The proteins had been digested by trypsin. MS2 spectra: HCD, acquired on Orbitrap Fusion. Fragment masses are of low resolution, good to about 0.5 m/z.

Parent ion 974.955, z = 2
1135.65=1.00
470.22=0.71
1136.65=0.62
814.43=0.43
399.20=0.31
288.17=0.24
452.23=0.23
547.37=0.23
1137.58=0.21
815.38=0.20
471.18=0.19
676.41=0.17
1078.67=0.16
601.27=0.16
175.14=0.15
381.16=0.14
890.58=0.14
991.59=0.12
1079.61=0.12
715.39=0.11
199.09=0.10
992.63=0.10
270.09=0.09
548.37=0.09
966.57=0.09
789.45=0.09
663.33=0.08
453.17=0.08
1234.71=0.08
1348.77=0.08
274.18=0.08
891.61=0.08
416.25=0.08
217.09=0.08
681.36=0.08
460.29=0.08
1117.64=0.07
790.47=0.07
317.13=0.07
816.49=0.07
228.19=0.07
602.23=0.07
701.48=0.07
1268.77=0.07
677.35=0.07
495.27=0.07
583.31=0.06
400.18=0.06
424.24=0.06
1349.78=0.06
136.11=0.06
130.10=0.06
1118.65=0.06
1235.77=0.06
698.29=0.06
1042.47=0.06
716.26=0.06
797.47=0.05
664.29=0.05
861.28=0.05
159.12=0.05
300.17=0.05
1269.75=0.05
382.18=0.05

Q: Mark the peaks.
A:
m/z 175.14: y1
m/z 274.18: y2
m/z 460.29: y3
m/z 547.37: y4
m/z 676.41: y5
m/z 789.45: y6
m/z 890.58: y7
m/z 991.59: y8
m/z 1078.67: y9
m/z 1135.65: y10
m/z 1234.71: y11
m/z 1348.77: y12
m/z 270.09: b3
m/z 399.20: b4
m/z 470.22: b5
m/z 601.27: b6
m/z 715.39: b7
m/z 814.43: b8
m/z 1117.64: y10-H2O
m/z 381.16: b4-H2O
m/z 452.23: b5-H2O
m/z 583.31: b6-H2O
m/z 698.29: b7-NH3
m/z 797.47: b8-NH3
m/z 1042.47: b11-NH3
m/z 159.12: Imm-W
m/z 400.18: b4 iso1
m/z 471.18: b5 iso1
m/z 548.37: y4 iso1
m/z 602.23: b6 iso1
m/z 677.35: y5 iso1
m/z 716.26: b7 iso1
m/z 815.38: b8 iso1
m/z 891.61: y7 iso1
m/z 992.63: y8 iso1
m/z 1079.61: y9 iso1
m/z 1136.65: y10 iso1
m/z 1235.77: y11 iso1
m/z 1349.78: y12 iso1

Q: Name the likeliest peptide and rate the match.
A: (pyro)-QASEAMNVGSTTLESWVR [confident, 99%]

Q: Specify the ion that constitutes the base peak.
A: At m/z 1135.65 the ion is y10, which denotes the last 10 residues (GSTTLESWVR), charge 1+.

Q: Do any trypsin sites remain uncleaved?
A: None present.